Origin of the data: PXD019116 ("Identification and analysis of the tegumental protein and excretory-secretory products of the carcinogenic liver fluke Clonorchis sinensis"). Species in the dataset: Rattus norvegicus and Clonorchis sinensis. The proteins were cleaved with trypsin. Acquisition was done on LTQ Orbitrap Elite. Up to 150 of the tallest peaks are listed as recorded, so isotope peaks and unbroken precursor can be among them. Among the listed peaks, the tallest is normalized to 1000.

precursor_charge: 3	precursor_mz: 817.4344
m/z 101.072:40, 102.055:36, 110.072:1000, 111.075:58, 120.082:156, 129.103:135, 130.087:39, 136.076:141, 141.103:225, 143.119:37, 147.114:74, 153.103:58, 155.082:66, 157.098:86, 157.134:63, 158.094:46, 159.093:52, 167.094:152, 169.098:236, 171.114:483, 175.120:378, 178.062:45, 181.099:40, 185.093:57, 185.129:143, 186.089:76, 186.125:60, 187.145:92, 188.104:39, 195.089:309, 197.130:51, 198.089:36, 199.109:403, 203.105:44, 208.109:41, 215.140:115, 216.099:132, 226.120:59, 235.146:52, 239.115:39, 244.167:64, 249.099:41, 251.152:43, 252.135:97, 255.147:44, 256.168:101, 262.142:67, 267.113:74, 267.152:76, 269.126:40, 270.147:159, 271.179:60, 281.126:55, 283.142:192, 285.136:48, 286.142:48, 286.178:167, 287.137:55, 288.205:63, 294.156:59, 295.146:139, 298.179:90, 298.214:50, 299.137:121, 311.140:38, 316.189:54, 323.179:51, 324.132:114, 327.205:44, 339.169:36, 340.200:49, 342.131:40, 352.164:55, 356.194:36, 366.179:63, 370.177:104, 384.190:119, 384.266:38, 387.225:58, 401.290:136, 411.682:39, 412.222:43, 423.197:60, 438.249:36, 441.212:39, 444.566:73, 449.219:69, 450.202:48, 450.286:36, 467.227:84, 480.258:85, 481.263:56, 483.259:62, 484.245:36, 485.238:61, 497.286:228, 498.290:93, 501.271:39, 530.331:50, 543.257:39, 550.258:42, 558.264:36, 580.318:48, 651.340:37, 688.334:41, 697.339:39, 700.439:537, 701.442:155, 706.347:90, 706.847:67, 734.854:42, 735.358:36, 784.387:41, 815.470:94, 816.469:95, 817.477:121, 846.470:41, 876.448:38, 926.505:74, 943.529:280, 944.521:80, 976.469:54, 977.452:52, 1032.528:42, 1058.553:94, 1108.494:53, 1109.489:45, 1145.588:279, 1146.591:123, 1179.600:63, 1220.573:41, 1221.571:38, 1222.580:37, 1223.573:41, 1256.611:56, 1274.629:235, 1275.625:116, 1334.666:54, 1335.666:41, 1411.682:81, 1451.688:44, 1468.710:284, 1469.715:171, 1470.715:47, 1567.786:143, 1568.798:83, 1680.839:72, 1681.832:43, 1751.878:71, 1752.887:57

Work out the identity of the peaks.
175.120 -> y1 +R, 288.205 -> y2 +L, 401.290 -> y3 +L, 530.331 -> y4 +E, 700.439 -> y6 +GL, 815.470 -> y7 +D, 943.529 -> y8 +Q, 1058.553 -> y9 +D, 1145.588 -> y10 +S, 1274.629 -> y11 +E, 1411.682 -> y12 +H, 706.347 -> y12++, 1468.710 -> y13 +G, 734.854 -> y13++, 1567.786 -> y14 +V, 784.387 -> y14++, 876.448 -> y16++ +AL, 199.109 -> b2 +TP, 270.147 -> b3 +A, 384.190 -> b4 +N, 485.238 -> b5 +T, 158.094 -> y1-NH3, 271.179 -> y2-NH3, 384.266 -> y3-NH3, 926.505 -> y8-NH3, 1256.611 -> y11-H2O, 697.339 -> y12-H2O++, 1451.688 -> y13-NH3, 181.099 -> b2-H2O, 252.135 -> b3-H2O, 366.179 -> b4-H2O, 467.227 -> b5-H2O, 580.318 -> b12-NH3++, 171.114 -> a2, 356.194 -> a4, 129.103 -> internal-VG-CO, 141.103 -> internal-PA-CO, 157.098 -> internal-VG, 157.134 -> internal-IA-CO, 167.094 -> internal-GH-CO, 169.098 -> internal-PA, 185.093 -> internal-TT-H2O, 185.129 -> internal-IA, 186.089 -> internal-AN, 187.145 -> internal-TI-CO, 188.104 -> internal-NT-CO, 195.089 -> internal-GH, 197.130 -> internal-TI-H2O, 198.089 -> internal-NT-H2O, 203.105 -> internal-TT, 215.140 -> internal-TI, 216.099 -> internal-NT, 239.115 -> internal-HE-CO, 249.099 -> internal-HE-H2O, 267.113 -> internal-HE, 269.126 -> internal-ANT-H2O, 283.142 -> internal-PAN, 286.142 -> internal-DGL, 286.178 -> internal-TIA, 287.137 -> internal-ANT, 294.156 -> internal-VGH, 298.179 -> internal-TTI-H2O, 298.214 -> internal-IAL, 316.189 -> internal-TTI, 324.132 -> internal-GHE, 387.225 -> internal-TTIA, 101.072 -> immonium Q, 102.055 -> immonium E, 110.072 -> immonium H, 111.075 -> immonium H isotope, 701.442 -> y6 isotope, 706.847 -> y12++ isotope, 735.358 -> y13++ isotope, 816.469 -> y7 isotope, 1146.591 -> y10 isotope, 1275.625 -> y11 isotope, 1469.715 -> y13 isotope, 1470.715 -> y13 2nd isotope, 1568.798 -> y14 isotope

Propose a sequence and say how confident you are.
TPANTTIALVGHESDQDGLELLR [very strong, 99%]

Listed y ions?
y1, y2, y3, y4, y6, y7, y8, y9, y10, y11, y12, y13, y14 and y16.

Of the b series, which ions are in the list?
b2, b3, b4 and b5.

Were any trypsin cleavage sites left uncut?
None.

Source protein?
Cytochrome b-c1 complex subunit 2 mitochondrial (CLF_102609, G7Y880, Clonorchis sinensis), residues 249 to 271; it is shared, with other genes numbering 1.